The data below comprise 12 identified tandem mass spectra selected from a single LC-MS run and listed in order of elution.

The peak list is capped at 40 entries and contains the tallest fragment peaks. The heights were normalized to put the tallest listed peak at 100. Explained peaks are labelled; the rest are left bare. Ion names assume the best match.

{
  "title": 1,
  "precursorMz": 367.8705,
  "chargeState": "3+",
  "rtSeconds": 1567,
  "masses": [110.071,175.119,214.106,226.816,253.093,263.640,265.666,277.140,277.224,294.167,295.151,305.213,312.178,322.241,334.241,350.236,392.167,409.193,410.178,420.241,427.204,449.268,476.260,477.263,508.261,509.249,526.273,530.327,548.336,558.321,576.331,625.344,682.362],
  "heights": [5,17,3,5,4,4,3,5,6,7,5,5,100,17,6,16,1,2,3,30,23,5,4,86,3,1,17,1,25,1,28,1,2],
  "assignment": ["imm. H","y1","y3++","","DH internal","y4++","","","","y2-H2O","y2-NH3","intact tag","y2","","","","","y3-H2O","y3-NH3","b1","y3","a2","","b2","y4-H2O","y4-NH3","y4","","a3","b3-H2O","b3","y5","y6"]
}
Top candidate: (tmtpro)-DGVVDHR (confident, 99%)
Error: -0.2 ppm; Taxon: Bdellovibrio bacteriovorus; Stretches of unproven order: none

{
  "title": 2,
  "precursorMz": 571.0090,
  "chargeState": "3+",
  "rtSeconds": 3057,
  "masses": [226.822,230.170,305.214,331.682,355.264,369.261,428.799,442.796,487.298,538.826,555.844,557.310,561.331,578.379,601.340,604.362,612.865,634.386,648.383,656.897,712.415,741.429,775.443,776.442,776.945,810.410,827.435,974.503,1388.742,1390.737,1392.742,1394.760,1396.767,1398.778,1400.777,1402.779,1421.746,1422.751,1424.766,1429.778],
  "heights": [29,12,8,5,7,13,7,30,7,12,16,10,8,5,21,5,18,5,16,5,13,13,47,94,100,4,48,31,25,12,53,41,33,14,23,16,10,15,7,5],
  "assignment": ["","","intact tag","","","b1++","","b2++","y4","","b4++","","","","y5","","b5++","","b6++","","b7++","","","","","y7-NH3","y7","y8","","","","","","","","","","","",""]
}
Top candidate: (tmtpro)-K(tmtpro)FPENAQLR (confident, 99%)
Error: -1.3 ppm; Taxon: Bdellovibrio bacteriovorus; Stretches of unproven order: P3-E4, L8-R9

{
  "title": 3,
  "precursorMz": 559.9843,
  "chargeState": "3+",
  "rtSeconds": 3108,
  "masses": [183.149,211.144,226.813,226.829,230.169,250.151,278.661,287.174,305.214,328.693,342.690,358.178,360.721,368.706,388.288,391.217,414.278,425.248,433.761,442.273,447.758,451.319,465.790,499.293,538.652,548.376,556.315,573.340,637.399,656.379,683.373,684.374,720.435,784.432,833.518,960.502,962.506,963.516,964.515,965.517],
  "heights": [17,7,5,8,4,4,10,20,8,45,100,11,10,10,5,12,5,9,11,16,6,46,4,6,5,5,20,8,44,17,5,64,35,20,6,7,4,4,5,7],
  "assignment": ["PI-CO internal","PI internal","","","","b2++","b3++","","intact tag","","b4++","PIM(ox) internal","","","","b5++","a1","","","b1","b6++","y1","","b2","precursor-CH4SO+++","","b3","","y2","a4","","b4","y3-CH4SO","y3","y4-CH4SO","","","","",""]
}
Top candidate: (tmtpro)-HGGQPIM(ox)WK(tmtpro) (confident, 99%)
Error: -0.4 ppm; Taxon: Bdellovibrio bacteriovorus; Stretches of unproven order: none

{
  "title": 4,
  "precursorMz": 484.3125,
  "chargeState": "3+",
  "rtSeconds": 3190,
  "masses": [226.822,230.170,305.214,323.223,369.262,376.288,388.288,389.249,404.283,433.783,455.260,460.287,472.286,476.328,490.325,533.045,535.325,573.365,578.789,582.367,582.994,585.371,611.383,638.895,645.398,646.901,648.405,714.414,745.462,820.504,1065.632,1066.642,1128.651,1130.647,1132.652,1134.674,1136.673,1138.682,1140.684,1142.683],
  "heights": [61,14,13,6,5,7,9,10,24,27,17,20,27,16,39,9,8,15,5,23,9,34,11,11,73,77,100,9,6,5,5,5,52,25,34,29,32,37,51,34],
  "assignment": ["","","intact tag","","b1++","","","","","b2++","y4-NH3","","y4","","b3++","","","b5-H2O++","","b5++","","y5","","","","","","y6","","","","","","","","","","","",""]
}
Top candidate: (tmtpro)-K(tmtpro)EIPSLR (confident, 98%)
Error: -0.5 ppm; Taxon: Bdellovibrio bacteriovorus; Stretches of unproven order: P4-S5, L6-R7

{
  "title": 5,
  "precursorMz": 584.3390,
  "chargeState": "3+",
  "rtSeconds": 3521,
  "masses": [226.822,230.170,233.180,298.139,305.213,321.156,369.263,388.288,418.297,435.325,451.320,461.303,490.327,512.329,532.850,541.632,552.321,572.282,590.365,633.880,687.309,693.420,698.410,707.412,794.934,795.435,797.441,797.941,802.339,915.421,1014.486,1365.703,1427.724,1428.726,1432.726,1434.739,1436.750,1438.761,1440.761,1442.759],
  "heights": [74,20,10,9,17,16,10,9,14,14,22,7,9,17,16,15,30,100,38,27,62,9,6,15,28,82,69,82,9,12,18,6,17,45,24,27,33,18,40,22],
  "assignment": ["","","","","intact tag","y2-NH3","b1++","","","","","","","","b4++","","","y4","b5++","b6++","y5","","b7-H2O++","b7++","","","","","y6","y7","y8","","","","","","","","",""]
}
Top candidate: (tmtpro)-K(tmtpro)VIDDSFYR (confident, 99%)
Error: +2.3 ppm; Taxon: Bdellovibrio bacteriovorus; Stretches of unproven order: Y8-R9

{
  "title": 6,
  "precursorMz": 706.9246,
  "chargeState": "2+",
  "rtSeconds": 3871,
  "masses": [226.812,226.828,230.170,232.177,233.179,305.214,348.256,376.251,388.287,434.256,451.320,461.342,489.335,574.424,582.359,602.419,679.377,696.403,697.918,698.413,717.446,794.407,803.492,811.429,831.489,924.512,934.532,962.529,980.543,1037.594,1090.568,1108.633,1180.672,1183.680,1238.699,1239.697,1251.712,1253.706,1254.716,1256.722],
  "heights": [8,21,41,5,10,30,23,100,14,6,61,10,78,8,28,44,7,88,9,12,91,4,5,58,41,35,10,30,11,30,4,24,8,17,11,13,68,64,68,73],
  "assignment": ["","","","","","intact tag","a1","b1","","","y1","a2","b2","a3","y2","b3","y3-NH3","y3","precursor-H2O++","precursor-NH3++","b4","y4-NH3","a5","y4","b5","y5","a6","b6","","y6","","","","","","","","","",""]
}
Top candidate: (tmtpro)-ALIDNMK(tmtpro) (confident, 99%)
Error: -0.5 ppm; Taxon: Bdellovibrio bacteriovorus; Stretches of unproven order: none

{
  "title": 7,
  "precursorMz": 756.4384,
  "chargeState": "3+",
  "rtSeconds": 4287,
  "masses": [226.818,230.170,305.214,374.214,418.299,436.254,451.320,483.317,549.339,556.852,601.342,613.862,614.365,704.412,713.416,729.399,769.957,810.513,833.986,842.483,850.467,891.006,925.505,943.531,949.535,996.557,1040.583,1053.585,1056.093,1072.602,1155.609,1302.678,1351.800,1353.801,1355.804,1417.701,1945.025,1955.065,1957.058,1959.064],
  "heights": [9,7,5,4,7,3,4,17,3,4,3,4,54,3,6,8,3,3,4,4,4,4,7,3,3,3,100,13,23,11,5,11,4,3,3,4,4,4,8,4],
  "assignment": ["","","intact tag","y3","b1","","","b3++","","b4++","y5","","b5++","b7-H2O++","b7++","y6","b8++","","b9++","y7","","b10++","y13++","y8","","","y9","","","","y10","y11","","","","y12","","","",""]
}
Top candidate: (tmtpro)-LK(tmtpro)DFDPTIQNIAQR (confident, 99%)
Error: +0.1 ppm; Taxon: Bdellovibrio bacteriovorus; Stretches of unproven order: A12-R14

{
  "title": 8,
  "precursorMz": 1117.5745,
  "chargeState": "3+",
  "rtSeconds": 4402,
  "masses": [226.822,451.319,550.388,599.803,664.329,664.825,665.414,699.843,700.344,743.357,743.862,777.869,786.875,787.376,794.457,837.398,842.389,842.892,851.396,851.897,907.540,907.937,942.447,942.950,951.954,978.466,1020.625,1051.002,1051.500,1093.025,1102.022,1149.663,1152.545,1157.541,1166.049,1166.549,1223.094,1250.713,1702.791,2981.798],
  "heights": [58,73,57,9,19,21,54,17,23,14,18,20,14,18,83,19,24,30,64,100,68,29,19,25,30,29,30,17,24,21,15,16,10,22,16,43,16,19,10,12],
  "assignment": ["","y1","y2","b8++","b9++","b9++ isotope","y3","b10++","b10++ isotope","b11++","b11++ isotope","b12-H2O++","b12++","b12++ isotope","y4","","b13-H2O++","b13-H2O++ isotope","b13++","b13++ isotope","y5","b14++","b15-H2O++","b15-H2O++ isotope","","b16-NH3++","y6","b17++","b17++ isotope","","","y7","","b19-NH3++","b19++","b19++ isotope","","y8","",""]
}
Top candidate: (tmtpro)-RGAEYTSEEASSEISAQTEIIEDVK(tmtpro) (confident, 99%)
Error: -0.2 ppm; Taxon: Bdellovibrio bacteriovorus; Stretches of unproven order: R1-E8, S15-Q17

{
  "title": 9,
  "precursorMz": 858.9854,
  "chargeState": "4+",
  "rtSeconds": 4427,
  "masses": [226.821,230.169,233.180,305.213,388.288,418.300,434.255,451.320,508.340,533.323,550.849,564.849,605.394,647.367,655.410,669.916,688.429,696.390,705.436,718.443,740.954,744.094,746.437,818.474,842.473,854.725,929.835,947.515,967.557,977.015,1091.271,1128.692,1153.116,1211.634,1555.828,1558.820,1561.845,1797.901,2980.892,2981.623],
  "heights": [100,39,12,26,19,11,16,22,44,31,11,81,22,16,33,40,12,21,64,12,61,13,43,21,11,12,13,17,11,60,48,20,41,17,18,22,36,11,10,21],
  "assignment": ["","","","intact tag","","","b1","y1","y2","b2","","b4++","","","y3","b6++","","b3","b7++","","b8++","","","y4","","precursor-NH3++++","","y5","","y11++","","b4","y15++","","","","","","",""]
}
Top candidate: (tmtpro)-EVYK(tmtpro)PLAAPEMSK(tmtpro)EEYFGK(tmtpro) (confident, 99%)
Error: -0.9 ppm; Taxon: Bdellovibrio bacteriovorus; Stretches of unproven order: P5-L6, P9-E14

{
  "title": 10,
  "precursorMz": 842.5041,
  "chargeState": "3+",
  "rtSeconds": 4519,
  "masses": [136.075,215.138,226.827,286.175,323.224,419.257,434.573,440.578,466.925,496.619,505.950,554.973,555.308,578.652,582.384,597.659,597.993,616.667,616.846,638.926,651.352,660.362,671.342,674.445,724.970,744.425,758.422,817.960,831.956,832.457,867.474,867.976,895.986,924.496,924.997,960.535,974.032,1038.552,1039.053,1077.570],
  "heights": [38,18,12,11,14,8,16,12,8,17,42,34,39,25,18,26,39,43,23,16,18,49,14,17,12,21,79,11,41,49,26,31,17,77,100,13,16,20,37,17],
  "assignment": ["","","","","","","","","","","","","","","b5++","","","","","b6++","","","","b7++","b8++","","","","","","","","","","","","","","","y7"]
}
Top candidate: (tmtpro)-IK(tmtpro)ELALATPDVDEAK(tmtpro) (probable, 90%)
Error: -1.2 ppm; Taxon: Bdellovibrio bacteriovorus; Stretches of unproven order: I1-A5, P9-K15

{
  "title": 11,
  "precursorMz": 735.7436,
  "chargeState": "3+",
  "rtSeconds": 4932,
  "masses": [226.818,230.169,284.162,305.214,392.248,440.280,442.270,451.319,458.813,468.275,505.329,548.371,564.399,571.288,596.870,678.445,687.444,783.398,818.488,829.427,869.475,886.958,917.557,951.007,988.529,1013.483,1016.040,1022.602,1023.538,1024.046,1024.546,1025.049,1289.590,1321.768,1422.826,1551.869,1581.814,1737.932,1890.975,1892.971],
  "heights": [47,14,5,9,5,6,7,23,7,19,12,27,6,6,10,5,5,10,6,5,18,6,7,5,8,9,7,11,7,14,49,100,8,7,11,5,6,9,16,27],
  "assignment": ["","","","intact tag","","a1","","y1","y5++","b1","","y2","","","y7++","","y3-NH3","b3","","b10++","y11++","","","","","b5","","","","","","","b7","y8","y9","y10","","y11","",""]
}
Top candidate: (tmtpro)-YWETEFEVLRPK(tmtpro) (confident, 99%)
Error: -1.7 ppm; Taxon: Bdellovibrio bacteriovorus; Stretches of unproven order: F6-E7, V8-R10

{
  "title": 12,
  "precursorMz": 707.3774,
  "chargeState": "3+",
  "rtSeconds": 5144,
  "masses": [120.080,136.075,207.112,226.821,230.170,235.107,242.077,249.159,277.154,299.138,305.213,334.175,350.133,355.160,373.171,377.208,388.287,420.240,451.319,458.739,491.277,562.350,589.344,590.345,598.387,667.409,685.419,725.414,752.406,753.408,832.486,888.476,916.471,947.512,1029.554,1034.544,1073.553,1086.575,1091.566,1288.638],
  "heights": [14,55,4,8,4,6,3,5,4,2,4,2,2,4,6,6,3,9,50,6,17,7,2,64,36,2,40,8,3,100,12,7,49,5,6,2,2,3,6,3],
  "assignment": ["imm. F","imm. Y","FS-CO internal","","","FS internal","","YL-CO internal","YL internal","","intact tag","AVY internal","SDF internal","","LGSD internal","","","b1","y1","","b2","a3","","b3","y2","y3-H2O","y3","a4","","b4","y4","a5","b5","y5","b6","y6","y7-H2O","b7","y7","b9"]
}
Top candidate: (tmtpro)-DAVYYLGSDFSFK(tmtpro) (confident, 99%)
Error: -0.9 ppm; Taxon: Bdellovibrio bacteriovorus; Stretches of unproven order: none

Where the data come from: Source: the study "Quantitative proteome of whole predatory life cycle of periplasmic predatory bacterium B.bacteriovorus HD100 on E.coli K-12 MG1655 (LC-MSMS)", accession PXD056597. Source organism: Bdellovibrio bacteriovorus HD100. Conditions of this sample: strain: HD100 and K-12 MG1655; material: cell pellet; genotype: wild type; medium: Ca/HEPES buffer. The digest was prepared with trypsin. Note that the instrument was Orbitrap Fusion Lumos.